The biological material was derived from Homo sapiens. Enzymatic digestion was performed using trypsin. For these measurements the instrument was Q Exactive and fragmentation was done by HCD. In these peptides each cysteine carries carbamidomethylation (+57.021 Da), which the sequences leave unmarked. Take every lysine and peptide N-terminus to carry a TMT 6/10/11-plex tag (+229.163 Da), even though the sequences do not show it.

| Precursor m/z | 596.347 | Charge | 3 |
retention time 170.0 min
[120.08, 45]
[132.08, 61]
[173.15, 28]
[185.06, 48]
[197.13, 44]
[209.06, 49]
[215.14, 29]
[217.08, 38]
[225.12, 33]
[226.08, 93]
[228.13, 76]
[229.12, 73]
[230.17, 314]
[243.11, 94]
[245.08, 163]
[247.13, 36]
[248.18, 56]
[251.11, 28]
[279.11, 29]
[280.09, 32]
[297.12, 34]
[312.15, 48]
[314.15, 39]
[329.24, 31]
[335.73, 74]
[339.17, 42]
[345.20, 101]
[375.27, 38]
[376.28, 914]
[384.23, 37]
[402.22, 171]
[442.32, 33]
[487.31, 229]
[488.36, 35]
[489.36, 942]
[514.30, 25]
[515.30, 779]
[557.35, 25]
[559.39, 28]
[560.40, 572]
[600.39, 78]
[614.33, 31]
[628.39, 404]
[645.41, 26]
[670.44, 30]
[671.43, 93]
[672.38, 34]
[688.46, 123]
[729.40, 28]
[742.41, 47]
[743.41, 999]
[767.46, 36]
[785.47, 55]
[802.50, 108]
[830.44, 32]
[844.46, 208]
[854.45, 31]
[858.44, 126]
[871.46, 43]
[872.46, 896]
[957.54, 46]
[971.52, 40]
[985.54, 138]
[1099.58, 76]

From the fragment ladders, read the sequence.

From precursor m/z 596.347 and charge 3+, the neutral mass comes to 1786.019 Da.

Take water plus a proton (19.018) as the start and read the y series from the C-terminus:
y1 376.28: +357.26 = K(+229.16)
y2 489.36: +113.08 = L/I
y3 560.40: +71.04 = A
y4 688.46: +128.06 = Q
y5 802.50: +114.04 = N
Delta mass, final y ion to intact peptide (MH+): 984.53 = residues left unassigned

b-ion ladder, read starting at the N-terminus, from a single proton (1.007):
b1 345.20: +344.19 = D with the terminal +229.16
b2 402.22: +57.02 = G
b3 515.30: +113.08 = L/I
b4 628.39: +113.09 = L/I
b5 743.41: +115.02 = D
b6 872.46: +129.05 = E
b7 985.54: +113.08 = L/I
b8 1099.58: +114.04 = N

The matched peptide reads DGLIDELNQALK and has a calculated mass of 1786.024 Da. The steps do not tell L from I, so the letters chosen there are not shown by the ladders.

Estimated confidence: very strong
Peak assignments:
217.08 → DE-CO internal
228.13 → LN internal
229.12 → ID internal
230.17 → intact tag
243.11 → NQ internal
245.08 → DE internal
314.15 → NQA internal
345.20 → b1
376.28 → y1
402.22 → b2
487.31 → a3
489.36 → y2
514.30 → y7-NH3^2+
515.30 → b3
560.40 → y3
600.39 → a4
628.39 → b4
670.44 → y4-H2O
671.43 → y4-NH3
688.46 → y4
743.41 → b5
785.47 → y5-NH3
802.50 → y5
844.46 → a6
854.45 → b6-H2O
872.46 → b6
957.54 → a7
985.54 → b7
1099.58 → b8